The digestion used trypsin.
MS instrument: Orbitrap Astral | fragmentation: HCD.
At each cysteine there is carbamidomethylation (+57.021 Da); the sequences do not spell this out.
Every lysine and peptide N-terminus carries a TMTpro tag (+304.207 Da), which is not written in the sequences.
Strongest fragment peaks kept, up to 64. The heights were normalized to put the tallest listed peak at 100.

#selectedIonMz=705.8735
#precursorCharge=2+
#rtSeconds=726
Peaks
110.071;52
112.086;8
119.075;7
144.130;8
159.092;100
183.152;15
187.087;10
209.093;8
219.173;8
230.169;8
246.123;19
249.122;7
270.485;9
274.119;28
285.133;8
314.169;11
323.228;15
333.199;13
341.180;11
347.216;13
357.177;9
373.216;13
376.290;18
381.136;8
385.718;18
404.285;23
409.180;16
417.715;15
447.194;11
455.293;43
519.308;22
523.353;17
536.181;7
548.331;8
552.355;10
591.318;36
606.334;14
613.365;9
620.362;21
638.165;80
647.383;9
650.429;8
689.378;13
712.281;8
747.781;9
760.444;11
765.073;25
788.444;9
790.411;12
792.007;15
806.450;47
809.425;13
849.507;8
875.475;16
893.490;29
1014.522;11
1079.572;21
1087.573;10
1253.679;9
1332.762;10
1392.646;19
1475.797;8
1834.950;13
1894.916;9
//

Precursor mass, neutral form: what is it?
The expression (m/z − 1.00728) × 2 evaluates to 1409.732 Da.

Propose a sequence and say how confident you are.
VDTSVSWEAL
Estimated confidence: very high, 99%

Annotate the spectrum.
| m/z | ion |
|---|---|
| 159.092 | W immonium |
| 314.169 | y3-H2O+ |
| 376.290 | a1+ |
| 404.285 | b1+ |
| 519.308 | b2+ |
| 620.362 | b3+ |
| 689.378 | b4-H2O+ |
| 788.444 | b5-H2O+ |
| 806.450 | b5+ |
| 875.475 | b6-H2O+ |
| 893.490 | b6+ |
| 1079.572 | b7+ |

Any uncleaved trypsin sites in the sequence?
Zero missed sites.

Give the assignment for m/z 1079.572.
Ion b7+ is the peak at m/z 1079.572: the first 7 residues (VDTSVSW), charge 1+.